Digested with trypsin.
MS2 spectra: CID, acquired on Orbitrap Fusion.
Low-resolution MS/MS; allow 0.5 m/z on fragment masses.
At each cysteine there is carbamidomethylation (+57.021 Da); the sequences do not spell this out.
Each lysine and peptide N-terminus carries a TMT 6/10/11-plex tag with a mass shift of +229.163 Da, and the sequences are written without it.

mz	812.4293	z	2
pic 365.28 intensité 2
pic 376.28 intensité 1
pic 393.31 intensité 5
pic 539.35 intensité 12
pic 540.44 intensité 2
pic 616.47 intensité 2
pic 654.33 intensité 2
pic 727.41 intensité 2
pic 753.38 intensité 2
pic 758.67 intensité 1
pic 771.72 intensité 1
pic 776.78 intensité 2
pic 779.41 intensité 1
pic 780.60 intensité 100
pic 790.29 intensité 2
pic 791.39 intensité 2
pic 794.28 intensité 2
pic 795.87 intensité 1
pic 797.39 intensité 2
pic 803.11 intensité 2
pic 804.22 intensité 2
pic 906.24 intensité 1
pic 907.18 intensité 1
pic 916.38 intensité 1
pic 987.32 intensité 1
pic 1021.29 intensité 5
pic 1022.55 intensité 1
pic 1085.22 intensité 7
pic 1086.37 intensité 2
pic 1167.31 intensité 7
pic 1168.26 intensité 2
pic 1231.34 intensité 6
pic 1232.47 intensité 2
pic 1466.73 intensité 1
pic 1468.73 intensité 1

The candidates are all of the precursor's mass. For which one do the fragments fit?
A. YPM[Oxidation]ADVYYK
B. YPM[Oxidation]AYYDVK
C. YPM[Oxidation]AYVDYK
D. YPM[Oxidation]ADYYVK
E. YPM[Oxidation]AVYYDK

C - YPM[Oxidation]AYVDYK.

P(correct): 99%
Ions assigned: 365.28 a1, 376.28 y1, 393.31 b1, 539.35 y2, 540.44 y2 iso1, 616.47 y8++, 654.33 y3, 804.22 prec-NH3++